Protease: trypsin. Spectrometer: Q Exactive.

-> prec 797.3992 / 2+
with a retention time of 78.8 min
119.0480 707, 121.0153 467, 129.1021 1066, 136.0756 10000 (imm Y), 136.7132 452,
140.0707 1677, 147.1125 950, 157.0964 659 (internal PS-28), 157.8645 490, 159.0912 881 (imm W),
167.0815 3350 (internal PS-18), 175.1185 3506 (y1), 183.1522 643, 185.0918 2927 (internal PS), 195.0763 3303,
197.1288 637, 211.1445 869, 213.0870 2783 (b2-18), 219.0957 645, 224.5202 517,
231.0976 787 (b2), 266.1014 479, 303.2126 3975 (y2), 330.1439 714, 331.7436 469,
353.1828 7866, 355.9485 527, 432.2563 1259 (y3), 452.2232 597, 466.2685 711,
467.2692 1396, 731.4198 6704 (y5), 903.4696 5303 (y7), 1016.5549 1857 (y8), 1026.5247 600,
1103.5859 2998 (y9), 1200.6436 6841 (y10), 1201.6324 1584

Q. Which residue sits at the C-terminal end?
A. R = arginine.

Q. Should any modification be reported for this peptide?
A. No.

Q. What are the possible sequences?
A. ETYPSIGDWLEKR
Match confidence: very strong, 99%

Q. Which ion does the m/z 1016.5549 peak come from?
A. The ion y8 gives the peak at m/z 1016.5549; it corresponds to the last 8 residues (IGDWLEKR), charge 1+.